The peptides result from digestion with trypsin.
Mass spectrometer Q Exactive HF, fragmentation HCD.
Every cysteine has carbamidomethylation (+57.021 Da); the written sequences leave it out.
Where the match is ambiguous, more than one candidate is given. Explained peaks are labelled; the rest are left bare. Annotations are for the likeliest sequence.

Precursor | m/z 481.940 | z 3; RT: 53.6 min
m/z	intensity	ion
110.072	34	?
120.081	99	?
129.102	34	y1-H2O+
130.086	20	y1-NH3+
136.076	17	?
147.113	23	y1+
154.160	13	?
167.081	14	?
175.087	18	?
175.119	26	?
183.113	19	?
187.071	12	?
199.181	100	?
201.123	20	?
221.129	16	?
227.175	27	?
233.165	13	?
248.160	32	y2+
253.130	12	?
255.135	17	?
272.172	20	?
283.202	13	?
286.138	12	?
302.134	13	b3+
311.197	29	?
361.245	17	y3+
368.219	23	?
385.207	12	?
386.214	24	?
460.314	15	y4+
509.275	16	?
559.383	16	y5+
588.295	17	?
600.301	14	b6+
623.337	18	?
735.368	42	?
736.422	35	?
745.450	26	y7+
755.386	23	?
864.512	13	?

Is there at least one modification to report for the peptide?
Modifications to report: none.

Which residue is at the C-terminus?
The residue is lysine (K).

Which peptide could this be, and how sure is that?
VSDLGQVGEVVITK
Match confidence: 99%

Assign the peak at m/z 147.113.
m/z 147.113 is assigned as y1+, that is, the last residue (K), charge 1+.

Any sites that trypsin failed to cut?
The peptide contains none.